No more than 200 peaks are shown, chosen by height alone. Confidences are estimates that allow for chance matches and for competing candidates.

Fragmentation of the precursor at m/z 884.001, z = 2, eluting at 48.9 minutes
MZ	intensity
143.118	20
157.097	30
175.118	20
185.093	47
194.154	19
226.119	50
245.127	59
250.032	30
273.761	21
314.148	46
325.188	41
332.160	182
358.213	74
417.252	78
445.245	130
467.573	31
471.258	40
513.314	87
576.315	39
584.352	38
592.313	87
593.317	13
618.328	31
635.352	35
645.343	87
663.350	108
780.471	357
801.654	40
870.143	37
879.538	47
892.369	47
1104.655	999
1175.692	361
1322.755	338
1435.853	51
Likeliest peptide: SPFLFAPQVPVAPLQR (very strong, 99%)
Modified residues: none; Formula: C85H131N21O20; Share of listed intensity explained: 91%; Measured neutral mass: 1765.987 Da; Order not fixed by the main ion series: S1-P2, P7-Q8, P10-V11, P13-Q15
Annotation:
  1104.655 y_10
  1175.692 y_11
  780.471 y_7
  1322.755 y_12
  332.160 b_3
  445.245 b_4
  663.350 b_6
  513.314 y_4
  592.313 b_5
  645.343 b_6-H2O
  417.252 a_4
  358.213 internal PFL
  245.127 internal PF
  1435.853 y_13
  226.119 internal PQ
  879.538 y_8
  185.093 b_2
  314.148 b_3-H2O
  325.188 internal PQV
  576.315 internal PFLFA
  584.352 y_5
  635.352 a_6
  157.097 a_2
  175.118 y_1
  593.317 b_5 iso1

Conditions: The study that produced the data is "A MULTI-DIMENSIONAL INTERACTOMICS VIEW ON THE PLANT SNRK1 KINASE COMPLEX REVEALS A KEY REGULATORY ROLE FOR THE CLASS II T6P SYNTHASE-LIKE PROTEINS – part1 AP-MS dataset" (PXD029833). Sample species: Arabidopsis thaliana. GSrhino tag affinity purification on IgG magnetic beads from total protein extracts (some with DSP cross-linking or digitonin, or TAP), on-bead or in-solution Trypsin/Lys-C digestion, label-free LC-MS/MS on LTQ Orbitrap Velos or Q Exactive. Enzymatic digestion was performed using trypsin.